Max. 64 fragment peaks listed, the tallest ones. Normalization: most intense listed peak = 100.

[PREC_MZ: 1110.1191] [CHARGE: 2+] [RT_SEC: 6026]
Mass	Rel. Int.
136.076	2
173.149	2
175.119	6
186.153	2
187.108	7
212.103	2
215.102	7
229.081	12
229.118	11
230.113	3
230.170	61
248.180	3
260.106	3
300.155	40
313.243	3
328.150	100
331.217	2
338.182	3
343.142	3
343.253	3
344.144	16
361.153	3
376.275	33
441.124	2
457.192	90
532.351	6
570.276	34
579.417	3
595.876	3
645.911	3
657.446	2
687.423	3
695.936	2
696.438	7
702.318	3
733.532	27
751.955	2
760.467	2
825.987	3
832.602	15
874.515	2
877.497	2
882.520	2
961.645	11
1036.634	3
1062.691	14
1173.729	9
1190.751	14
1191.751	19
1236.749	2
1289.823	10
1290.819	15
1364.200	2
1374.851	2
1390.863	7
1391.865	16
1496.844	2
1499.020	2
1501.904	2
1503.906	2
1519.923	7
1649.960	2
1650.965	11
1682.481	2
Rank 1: (ac)-ADVEIMQTVQTEVK(tmt)K(tmt)
Confidence: 99%
Mods: acetylation on the N-terminus, a TMT 6/10/11-plex tag on K14 and a TMT 6/10/11-plex tag on K15
Formula: C91[13C]8H169N21[15N]2O31S
Theoretical neutral mass: 2218.2285 Da
Backbone bonds with an ion: 12 of 14
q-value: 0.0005
Organism: Drosophila melanogaster
Observed mass: 2218.224 Da
Explained peaks:
376.275: y1
733.532: y2
832.602: y3
961.645: y4
1062.691: y5
1190.751: y6
1289.823: y7
1390.863: y8
695.936: y8++
1649.960: y10
229.081: b2
328.150: b3
457.192: b4
570.276: b5
1173.729: y6-NH3
687.423: y8-NH3++
1501.904: y9-NH3
300.155: a3
187.108: int. DV-CO
212.103: int. QT-H2O
215.102: int. DV
229.118: int. VE
230.113: int. QT
260.106: int. MQ
343.142: int. MQT-H2O
344.144: int. DVE
361.153: int. MQT
230.170: whole tag
1191.751: y6 iso1
1290.819: y7 iso1

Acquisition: organism=Drosophila melanogaster. Experimental condition: run type: fraction series; strain: w1118; material: thorax (skeletal muscle), male; mixed conditions: age 1 week and 8 weeks; fraction: 10. Protease used: trypsin. Spectra were recorded on Orbitrap Fusion using HCD fragmentation.